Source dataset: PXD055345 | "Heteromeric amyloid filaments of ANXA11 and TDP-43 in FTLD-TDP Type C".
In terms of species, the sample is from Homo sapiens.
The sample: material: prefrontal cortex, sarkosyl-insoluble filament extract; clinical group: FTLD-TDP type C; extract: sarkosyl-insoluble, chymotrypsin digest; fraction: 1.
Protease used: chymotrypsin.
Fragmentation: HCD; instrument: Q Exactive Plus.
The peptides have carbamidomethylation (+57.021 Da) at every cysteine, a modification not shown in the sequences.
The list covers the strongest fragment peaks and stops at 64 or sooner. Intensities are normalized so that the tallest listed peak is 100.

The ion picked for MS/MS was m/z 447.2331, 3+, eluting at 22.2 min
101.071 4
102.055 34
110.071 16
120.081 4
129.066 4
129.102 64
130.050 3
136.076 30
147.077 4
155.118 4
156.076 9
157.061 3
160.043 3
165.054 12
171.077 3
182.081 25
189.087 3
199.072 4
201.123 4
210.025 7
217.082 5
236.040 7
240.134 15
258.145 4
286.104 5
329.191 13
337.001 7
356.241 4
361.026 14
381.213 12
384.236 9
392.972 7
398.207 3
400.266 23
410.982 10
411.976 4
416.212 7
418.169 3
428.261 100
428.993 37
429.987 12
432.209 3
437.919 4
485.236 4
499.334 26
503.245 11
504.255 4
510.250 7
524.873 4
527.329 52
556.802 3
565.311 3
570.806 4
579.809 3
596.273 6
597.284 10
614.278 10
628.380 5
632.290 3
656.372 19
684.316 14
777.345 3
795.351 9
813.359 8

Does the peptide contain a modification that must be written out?
None.

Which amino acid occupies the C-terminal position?
Tyrosine [Y].

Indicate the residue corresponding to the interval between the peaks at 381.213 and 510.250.
A gap of 129.037 fits glutamate (E), residue mass 129.043.

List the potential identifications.
* RATVVESSEKAY (99%)

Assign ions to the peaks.
  428.26 b4
  527.33 b5
  102.06 imm. E
  136.08 imm. Y
  499.33 a5
  182.08 y1
  400.27 a4
  656.37 b6
  240.13 internal EK-18
  684.32 y6
  329.19 b3
  381.21 y3
  597.28 y5
  795.35 y7-18
  813.36 y7
  510.25 y4
  416.21 internal SEKA
  628.38 a6
  217.08 internal ES
  199.07 internal ES-18
  258.15 internal EK
  570.81 b11-18^2
  201.12 internal TV
  189.09 internal ES-28
  579.81 b11^2
  432.21 internal SSEK

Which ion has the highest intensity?
m/z 428.261 is identified as b4, representing the first 4 residues (RATV), charge 1+.

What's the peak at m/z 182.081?
Peak at m/z 182.081, assigned y1: the last residue (Y), charge 1+.

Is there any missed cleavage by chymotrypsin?
Missed sites: 0.